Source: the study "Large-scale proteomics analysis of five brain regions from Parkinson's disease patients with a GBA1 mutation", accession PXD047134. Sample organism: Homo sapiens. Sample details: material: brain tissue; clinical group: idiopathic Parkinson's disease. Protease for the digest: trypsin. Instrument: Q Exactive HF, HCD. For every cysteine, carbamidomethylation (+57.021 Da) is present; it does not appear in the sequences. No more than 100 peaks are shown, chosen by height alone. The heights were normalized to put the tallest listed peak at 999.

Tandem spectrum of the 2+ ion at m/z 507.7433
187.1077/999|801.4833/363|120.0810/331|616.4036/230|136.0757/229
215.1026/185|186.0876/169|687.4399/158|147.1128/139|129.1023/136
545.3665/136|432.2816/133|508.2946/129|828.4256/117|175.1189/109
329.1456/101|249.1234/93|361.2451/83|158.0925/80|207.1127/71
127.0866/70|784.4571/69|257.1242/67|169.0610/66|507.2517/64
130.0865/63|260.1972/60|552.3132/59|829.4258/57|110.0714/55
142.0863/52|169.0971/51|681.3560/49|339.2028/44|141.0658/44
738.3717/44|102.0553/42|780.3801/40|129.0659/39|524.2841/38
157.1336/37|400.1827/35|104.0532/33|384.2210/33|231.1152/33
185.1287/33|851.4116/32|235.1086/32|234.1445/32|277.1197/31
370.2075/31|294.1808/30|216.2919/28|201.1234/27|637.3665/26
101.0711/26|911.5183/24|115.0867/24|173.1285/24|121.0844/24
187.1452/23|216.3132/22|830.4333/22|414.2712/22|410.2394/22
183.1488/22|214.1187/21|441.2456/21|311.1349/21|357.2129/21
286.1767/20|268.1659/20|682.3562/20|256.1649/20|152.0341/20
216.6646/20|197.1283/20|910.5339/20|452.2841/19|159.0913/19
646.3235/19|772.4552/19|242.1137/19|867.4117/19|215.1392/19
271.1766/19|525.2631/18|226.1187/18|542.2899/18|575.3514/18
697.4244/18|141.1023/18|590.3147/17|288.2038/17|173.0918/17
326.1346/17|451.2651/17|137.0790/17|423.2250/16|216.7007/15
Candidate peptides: {"YAELDFEK": "fairly confident"}
Formula: C47H67N9O16
Theoretical neutral mass: 1013.4706 Da
Error: +1.4 ppm
Bond coverage: 4 of 7
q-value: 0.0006
Species: Homo sapiens
Measured neutral mass: 1013.472 Da
Peak assignments: 102.06 (immonium E); 120.08 (immonium F); 121.08 (immonium F isotope); 129.10 (y1-18); 130.09 (y1-17); 136.08 (immonium Y); 137.08 (immonium Y isotope); 147.11 (y1); 207.11 (a2); 235.11 (b2); 423.23 (y3); 780.38 (y6); 851.41 (y7)
Looks chimeric with: GQFETYLR, charge 2, m/z 507.26; its peaks: 175.12 (y1); 186.09 (b2); 288.20 (y2); 451.27 (y3); 552.31 (y4); 681.36 (y5); 828.43 (y6)